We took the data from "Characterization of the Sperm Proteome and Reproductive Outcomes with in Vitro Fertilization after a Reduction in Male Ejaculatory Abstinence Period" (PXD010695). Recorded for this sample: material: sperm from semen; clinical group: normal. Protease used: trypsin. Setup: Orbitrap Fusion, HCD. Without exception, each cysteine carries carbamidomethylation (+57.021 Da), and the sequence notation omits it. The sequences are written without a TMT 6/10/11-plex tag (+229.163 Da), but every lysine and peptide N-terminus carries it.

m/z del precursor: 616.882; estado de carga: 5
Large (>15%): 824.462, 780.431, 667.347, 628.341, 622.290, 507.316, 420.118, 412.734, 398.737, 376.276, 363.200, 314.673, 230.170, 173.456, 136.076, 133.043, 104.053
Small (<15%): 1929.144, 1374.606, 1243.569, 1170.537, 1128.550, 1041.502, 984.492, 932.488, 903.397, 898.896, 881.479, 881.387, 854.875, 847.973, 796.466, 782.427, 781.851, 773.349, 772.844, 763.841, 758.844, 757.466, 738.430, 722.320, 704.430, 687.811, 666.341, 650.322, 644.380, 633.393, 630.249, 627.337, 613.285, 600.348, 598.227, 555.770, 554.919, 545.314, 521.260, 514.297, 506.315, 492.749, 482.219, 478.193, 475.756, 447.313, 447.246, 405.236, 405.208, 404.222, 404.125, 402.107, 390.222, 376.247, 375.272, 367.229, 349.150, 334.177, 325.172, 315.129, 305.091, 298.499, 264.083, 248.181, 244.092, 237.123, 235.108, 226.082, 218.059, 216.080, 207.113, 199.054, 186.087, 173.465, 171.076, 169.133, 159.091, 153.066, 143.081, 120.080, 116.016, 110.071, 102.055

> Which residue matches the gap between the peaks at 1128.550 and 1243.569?
Observed 115.019, residue mass 115.027, matched to aspartate (D).

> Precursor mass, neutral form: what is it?
3079.374 Da, obtained as 5 × (m/z − 1.00728).

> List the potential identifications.
HFNPVCGSDMSTYANECTLCMK
Confidence: almost certain, 99%
Next best: n/a

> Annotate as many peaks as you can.
y1 376.276
y2 507.316
y3 667.347
y3^2 334.177
y4 780.431
y5 881.479
b1 367.229
b2 514.297
b3 628.341
b3^2 314.673
b4^2 363.200
b5 824.462
b5^2 412.734
b6 984.492
b6^2 492.749
b7^2 521.260
b8 1128.550
b9 1243.569
b9^2 622.290
b10 1374.606
b10^2 687.811
b12^2 781.851
b14^2 898.896
y3-NH3 650.322
b5-NH3^2 404.222
b8-H2O^2 555.770
b11-H2O^2 722.320
b12-H2O^2 772.844
b13-NH3^2 854.875
a3 600.348
a5 796.466
prec-H2O^5 613.285
internal AN 186.087
internal YA-CO 207.113
internal CG 218.059
internal NE-H2O 226.082
internal YA 235.108
internal NE 244.092
internal CGS 305.091
internal ANE 315.129
internal YAN 349.150
internal NEC 404.125
internal CGSD 420.118
internal YANE 478.193
imm(E) 102.055
imm(M) 104.053
imm(H) 110.071
imm(F) 120.080
imm(C(cam)) 133.043
imm(Y) 136.076
whole tag 230.170
b12-H2O^2 13C 773.349

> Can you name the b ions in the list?
b1, b2, b3, b4, b5, b6, b7, b8, b9, b10, b12 and b14.

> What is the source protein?
Serine protease inhibitor Kazal-type 2 (SPINK2, P20155), residues 47 to 68.

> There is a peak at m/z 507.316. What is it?
mz=507.316; ion=y2; description=the last 2 residues (MK), charge 1+